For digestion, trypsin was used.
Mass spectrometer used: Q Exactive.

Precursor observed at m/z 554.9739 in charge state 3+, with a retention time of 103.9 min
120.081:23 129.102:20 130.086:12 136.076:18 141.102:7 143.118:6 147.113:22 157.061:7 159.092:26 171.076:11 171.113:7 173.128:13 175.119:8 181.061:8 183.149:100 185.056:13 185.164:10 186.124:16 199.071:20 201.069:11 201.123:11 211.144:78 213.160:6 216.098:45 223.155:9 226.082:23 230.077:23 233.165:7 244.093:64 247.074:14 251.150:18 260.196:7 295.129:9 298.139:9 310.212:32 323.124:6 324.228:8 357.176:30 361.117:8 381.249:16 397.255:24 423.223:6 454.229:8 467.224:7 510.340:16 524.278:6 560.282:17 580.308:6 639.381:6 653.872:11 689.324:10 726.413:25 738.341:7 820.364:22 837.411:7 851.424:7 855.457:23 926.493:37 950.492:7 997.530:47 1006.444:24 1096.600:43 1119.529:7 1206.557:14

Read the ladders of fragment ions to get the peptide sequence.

Precursor m/z 554.9739, charge 3+, neutral mass 1661.900 Da.

y ladder, read from the C-terminal end, beginning with water plus a proton (19.018):
y1 147.113: +128.095 = K
y2 260.196: +113.083 = L/I
y3 397.255: +137.059 = H
y4 510.340: +113.085 = L/I
y5 639.381: +129.041 = E
y6 726.413: +87.032 = S
y7 855.457: +129.044 = E
y8 926.493: +71.036 = A
y9 997.530: +71.037 = A
y10 1096.600: +99.070 = V
Going from the last y ion to the whole peptide (MH+): 566.31 = a gap, not read here

b ladder as read from the N-terminus, with a proton (1.007) as the base:
b2 244.093: +243.086 = possibly D + Q, or E + N, or G + W (order not shown)
b3 357.176: +113.083 = L/I
b4 454.229: +97.053 = P

Joining the ladders at b 454.229 and y 1096.600: 113.09 = L/I

Reading, N- to C-terminus: [243.086]LPLVAAESELHLK (unresolved stretches are given as masses). Leu and Ile weigh the same, so both are written L.

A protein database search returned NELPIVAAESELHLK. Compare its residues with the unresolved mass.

NE accounts for the 243.086 gap (calc. 243.086).
The whole peptide comes to 1661.899 Da, against 1661.900 measured.

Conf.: 0.99
Peak assignments: 147.11 y(1) +K | 260.20 y(2) +L | 397.26 y(3) +H | 510.34 y(4) +L | 639.38 y(5) +E | 726.41 y(6) +S | 855.46 y(7) +E | 926.49 y(8) +A | 997.53 y(9) +A | 1096.60 y(10) +V | 653.87 y(12)(2+) +PI | 244.09 b(2) +NE | 357.18 b(3) +L | 454.23 b(4) +P | 129.10 y(1)-H2O | 130.09 y(1)-NH3 | 226.08 b(2)-H2O | 216.10 a(2) | 310.21 PIV internal | 324.23 LPI internal | 381.25 PIVA internal | 467.22 SELH internal
Probably co-isolated: MDNVSLWMEHFEK (3+, m/z 555.92): 247.07 b(2) | 361.12 b(3) | 423.22 y(3) | 560.28 y(4) | 689.32 y(5) | 820.36 y(6) | 1006.44 y(7) | 1119.53 y(8) | 1206.56 y(9)